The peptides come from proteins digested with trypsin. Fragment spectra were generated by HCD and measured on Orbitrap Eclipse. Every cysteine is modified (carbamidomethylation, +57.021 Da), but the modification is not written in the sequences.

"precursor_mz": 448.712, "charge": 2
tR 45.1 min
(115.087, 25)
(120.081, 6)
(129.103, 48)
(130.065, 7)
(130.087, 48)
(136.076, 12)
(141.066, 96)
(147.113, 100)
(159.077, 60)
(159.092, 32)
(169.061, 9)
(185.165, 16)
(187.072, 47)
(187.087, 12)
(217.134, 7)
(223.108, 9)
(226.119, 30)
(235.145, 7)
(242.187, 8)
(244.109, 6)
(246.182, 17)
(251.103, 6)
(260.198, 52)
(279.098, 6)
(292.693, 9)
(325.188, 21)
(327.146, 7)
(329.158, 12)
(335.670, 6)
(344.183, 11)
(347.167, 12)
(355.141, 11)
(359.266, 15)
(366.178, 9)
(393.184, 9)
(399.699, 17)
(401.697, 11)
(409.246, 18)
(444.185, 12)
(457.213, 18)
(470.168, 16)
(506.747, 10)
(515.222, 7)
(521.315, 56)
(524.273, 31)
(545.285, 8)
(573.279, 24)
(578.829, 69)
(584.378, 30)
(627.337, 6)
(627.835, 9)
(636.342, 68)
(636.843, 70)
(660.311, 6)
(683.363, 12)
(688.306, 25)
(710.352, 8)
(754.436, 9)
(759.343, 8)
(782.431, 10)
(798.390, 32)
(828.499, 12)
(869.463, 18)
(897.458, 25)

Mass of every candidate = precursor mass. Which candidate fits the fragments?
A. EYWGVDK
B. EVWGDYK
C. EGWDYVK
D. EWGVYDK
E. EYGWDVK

EGWDYVK (C). The matched b and y ions number 1 for A, 1 for B, 6 for C, 2 for D and 2 for E.

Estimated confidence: secure, 99%
Ion assignments: 147.113 = y1 | 246.182 = y2 | 409.246 = y3 | 524.273 = y4 | 710.352 = y5 | 187.072 = b2 | 129.103 = y1-18 | 130.087 = y1-17 | 347.167 = y5-17(2+) | 169.061 = b2-18 | 355.141 = b3-18 | 470.168 = b4-18 | 159.077 = a2 | 136.076 = imm Y | 159.092 = imm W
Probable second peptide in the scan: ADDGRPFPQVIK (3+, m/z 448.24): 260.198 = y2 | 359.266 = y3 | 515.222 = b5 | 584.378 = y5 | 759.343 = b7 | 828.499 = y7